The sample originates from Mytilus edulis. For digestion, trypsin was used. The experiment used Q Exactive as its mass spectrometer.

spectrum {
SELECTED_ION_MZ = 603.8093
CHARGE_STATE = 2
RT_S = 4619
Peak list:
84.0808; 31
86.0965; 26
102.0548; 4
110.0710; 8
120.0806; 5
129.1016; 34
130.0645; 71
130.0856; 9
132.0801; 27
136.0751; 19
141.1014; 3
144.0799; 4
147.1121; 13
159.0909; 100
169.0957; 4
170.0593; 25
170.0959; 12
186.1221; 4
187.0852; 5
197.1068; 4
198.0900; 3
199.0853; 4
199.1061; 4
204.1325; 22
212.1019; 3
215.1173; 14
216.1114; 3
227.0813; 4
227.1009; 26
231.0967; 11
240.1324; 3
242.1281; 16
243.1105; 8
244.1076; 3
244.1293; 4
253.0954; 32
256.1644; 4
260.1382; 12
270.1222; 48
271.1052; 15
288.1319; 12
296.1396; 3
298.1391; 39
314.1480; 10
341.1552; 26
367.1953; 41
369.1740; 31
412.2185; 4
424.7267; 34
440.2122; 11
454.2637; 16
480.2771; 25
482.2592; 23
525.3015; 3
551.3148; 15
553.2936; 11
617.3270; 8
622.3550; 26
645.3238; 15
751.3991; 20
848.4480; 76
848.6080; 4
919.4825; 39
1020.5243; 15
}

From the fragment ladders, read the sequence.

The precursor m/z of 603.8093 at charge 2+ translates to a neutral mass of 1205.604 Da.

y ions: C-terminus first, starting mass water plus a proton (19.018):
y1 147.1121: +128.0943 = K
y2 204.1325: +57.0204 = G
y3 367.1953: +163.0628 = Y
y4 480.2771: +113.0818 = L/I
y5 551.3148: +71.0377 = A
y6 622.3550: +71.0402 = A
y7 751.3991: +129.0441 = E
y8 848.4480: +97.0489 = P
y9 919.4825: +71.0345 = A
y10 1020.5243: +101.0418 = T
From the last y ion to the intact peptide (MH+): 186.09 = W

Assigned peptide WTAPEAALYGK, theoretical mass 1205.608 Da. The steps do not tell L from I, so the letters chosen there are not shown by the ladders.

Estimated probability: 99%
Labelled peaks:
84.08  immonium K-NH3
86.10  immonium L/I
102.05  immonium E
129.10  y1-H2O
130.09  y1-NH3
136.08  immonium Y
141.10  int AP-CO
147.11  y1
159.09  immonium W
169.10  int AP
186.12  y2-H2O
199.11  int PE-CO
204.13  y2
227.10  int PE
256.16  int AAL
260.14  a2
270.12  b2-H2O
288.13  b2
298.14  int APE
341.16  b3-H2O
367.20  y3
369.17  int APEA
424.73  y8 2+
480.28  y4
482.26  int PEAAL
551.31  y5
622.36  y6
645.32  int PEAALY
751.40  y7
848.45  y8
919.48  y9
1020.52  y10